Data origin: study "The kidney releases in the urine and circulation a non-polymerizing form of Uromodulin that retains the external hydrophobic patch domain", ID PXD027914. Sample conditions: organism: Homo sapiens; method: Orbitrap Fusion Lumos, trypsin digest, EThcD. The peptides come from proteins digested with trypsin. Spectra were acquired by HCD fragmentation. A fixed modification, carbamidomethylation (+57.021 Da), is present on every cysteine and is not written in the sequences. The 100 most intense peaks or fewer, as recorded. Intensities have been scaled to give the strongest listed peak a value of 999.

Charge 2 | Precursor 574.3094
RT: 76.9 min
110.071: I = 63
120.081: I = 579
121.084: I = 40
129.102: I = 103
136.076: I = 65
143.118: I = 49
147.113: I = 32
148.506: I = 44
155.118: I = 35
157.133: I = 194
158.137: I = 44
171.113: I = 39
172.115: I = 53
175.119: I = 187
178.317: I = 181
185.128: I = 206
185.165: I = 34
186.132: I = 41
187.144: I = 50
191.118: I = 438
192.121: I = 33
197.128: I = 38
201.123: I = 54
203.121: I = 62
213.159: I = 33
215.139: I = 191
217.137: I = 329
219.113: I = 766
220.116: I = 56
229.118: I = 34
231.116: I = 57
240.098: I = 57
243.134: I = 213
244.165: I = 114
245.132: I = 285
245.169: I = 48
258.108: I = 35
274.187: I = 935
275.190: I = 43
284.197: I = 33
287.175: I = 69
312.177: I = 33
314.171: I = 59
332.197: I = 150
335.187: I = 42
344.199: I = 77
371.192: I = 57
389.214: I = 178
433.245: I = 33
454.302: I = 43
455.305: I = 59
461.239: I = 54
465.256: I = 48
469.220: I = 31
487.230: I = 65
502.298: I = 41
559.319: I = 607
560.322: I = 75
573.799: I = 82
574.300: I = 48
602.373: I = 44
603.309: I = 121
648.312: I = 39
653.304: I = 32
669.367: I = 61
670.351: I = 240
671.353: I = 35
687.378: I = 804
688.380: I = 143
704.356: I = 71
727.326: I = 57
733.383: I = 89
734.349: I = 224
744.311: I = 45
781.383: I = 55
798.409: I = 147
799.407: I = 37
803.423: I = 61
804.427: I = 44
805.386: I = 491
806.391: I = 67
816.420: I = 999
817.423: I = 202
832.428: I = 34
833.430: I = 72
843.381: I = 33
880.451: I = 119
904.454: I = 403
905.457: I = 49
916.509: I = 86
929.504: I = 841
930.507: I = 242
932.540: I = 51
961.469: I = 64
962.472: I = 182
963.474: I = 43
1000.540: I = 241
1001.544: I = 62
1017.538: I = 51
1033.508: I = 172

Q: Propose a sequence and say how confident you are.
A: FALEQGLDVR
Reliability: 0.99

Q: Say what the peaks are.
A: 175.12 = y1, 274.19 = y2, 389.21 = y3, 502.30 = y4, 559.32 = y5, 687.38 = y6, 816.42 = y7, 929.50 = y8, 465.26 = y8++, 1000.54 = y9, 219.11 = b2, 332.20 = b3, 461.24 = b4, 669.37 = y6-H2O, 670.35 = y6-NH3, 335.19 = y6-H2O++, 798.41 = y7-H2O, 191.12 = a2, 433.25 = a4, 143.12 = GL-CO internal, 157.13 = AL-CO internal, 171.11 = GL internal, 185.13 = AL internal, 201.12 = LD-CO internal, 215.14 = LE-CO internal, 229.12 = LD internal, 240.10 = EQ-H2O internal, 243.13 = LE internal, 258.11 = EQ internal, 314.17 = ALE internal, 371.19 = LEQ internal, 120.08 = immonium F, 121.08 = immonium F 13C, 158.14 = AL-CO internal 13C, 186.13 = AL internal 13C, 192.12 = a2 13C, 220.12 = b2 13C, 275.19 = y2 13C, 560.32 = y5 13C, 671.35 = y6-NH3 13C, 688.38 = y6 13C, 799.41 = y7-H2O 13C, 817.42 = y7 13C, 930.51 = y8 13C, 1001.54 = y9 13C

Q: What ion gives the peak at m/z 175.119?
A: It is y1 at m/z 175.119: the last residue (R), charge 1+.

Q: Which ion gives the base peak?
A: You are looking at y7 at m/z 816.420, which corresponds to the last 7 residues (EQGLDVR), charge 1+.

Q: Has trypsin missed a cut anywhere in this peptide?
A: Zero missed sites.